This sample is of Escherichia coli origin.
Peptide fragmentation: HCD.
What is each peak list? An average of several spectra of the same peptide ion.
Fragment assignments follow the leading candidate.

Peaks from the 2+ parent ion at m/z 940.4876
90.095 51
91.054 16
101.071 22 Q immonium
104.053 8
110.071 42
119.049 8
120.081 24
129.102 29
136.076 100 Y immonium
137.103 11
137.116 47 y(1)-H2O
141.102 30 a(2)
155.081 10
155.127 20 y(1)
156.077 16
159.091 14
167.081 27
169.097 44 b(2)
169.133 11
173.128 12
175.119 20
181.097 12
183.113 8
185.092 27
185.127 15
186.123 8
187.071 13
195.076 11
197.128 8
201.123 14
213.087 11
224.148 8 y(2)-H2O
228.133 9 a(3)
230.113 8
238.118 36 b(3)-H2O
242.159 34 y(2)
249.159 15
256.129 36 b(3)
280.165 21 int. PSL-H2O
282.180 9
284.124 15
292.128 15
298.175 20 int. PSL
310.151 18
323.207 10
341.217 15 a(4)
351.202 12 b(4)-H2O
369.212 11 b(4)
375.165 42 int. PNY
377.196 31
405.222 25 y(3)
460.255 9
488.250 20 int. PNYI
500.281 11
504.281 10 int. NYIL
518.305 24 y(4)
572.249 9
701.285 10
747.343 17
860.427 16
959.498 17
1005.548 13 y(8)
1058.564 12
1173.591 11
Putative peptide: APSLYQTNPNYILYSK[Label:13C(6)15N(2)]
Conf.: confident
Formula: C81[13C]6H130N18[15N]2O26; Calculated monoisotopic mass: 1878.9607 Da; Backbone bonds with an ion: 8 of 15; Protein match: Ferrienterobactin receptor (fepA, P05825); Protein positions: 490-505; Protein's organism: Escherichia coli